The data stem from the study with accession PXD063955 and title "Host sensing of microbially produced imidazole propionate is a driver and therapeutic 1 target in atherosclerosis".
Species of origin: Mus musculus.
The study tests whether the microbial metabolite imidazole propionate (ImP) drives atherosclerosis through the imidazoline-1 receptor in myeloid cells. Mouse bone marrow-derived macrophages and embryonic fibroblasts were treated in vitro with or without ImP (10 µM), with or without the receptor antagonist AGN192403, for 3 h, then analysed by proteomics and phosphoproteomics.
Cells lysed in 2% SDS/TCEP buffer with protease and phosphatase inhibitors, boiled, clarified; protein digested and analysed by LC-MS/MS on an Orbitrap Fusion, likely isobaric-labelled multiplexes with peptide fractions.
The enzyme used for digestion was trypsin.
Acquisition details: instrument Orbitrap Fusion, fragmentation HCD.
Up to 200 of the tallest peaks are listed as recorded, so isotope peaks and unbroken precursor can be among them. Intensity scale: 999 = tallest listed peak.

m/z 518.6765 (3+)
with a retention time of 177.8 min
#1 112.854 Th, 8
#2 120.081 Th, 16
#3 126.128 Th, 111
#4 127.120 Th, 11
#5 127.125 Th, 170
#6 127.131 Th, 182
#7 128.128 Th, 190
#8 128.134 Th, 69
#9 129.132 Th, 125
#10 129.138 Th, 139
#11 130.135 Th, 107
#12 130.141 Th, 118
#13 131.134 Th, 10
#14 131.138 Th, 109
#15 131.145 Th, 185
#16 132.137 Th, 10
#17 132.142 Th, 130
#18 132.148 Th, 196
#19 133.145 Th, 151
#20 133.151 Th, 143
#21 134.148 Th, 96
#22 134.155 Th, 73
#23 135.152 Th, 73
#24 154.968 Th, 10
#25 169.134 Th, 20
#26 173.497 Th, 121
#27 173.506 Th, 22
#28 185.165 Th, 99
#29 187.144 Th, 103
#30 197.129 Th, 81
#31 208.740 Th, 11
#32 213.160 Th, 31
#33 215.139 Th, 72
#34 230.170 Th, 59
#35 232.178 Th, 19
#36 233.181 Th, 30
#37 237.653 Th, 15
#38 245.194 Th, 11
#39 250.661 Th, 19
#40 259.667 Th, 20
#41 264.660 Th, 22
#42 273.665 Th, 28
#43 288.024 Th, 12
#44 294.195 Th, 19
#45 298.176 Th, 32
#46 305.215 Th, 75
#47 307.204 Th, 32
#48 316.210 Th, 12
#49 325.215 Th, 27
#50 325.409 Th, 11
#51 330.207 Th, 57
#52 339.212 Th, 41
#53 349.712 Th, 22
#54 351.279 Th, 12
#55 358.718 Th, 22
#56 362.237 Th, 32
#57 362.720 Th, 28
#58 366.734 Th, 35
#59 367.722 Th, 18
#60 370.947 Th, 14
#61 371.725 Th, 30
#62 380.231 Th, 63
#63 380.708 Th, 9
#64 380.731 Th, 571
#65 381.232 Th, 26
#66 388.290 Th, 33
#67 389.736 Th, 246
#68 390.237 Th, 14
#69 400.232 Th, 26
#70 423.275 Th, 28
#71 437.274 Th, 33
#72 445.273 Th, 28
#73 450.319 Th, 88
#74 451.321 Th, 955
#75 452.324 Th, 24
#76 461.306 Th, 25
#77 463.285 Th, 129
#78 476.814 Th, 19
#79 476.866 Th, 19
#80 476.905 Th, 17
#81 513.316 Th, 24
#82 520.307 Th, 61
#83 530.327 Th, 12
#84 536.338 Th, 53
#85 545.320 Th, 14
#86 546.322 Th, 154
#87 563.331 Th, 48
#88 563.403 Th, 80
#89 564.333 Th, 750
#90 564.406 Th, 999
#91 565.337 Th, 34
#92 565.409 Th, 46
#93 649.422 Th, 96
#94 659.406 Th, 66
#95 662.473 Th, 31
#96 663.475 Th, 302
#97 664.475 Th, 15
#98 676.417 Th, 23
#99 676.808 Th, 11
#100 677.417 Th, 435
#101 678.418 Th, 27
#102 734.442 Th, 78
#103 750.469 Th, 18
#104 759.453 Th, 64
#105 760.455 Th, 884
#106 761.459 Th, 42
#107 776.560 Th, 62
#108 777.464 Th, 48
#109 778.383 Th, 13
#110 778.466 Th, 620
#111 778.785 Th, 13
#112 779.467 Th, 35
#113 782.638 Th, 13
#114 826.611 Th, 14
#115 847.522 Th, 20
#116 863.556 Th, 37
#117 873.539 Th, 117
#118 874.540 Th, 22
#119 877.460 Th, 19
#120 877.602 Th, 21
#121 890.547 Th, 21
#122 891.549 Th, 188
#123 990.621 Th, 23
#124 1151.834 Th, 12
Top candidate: (tmtpro)-GTTITLVLK(tmtpro)
Match probability: 99%
Mods: a TMTpro tag on the N-terminus and a TMTpro tag on K9
Formula: C59[13C]14H130N12[15N]4O19
Monoisotopic mass: 1553.0049 Da
Share of listed intensity explained: 77%
Taxon: Mus musculus
Assigned peaks:
126.13 → reporter ion
127.12 → reporter ion
127.13 → reporter ion
127.13 → reporter ion
128.13 → reporter ion
128.13 → reporter ion
129.13 → reporter ion
129.14 → reporter ion
130.14 → reporter ion
130.14 → reporter ion
131.13 → reporter ion
131.14 → reporter ion
131.15 → reporter ion
132.14 → reporter ion
132.14 → reporter ion
132.15 → reporter ion
133.15 → reporter ion
133.15 → reporter ion
134.15 → reporter ion
134.16 → reporter ion
135.15 → reporter ion
185.17 → int(LV-CO)
187.14 → int(TI-CO)
197.13 → int(TI-H2O)
213.16 → int(LV)
215.14 → int(TI)
305.22 → cleaved tag
362.24 → b1
445.27 → b2-H2O
451.32 → y1
452.32 → y1 13C
463.29 → b2
536.34 → a3
546.32 → b3-H2O
564.33 → b3
564.41 → y2
565.34 → b3 13C
565.41 → y2 13C
649.42 → a4
659.41 → b4-H2O
663.48 → y3
664.48 → y3 13C
677.42 → b4
678.42 → b4 13C
750.47 → a5
760.46 → b5-H2O
761.46 → b5-H2O 13C
776.56 → y4
778.47 → b5
779.47 → b5 13C
863.56 → a6
873.54 → b6-H2O
874.54 → b6-H2O 13C
877.60 → y5
891.55 → b6
990.62 → b7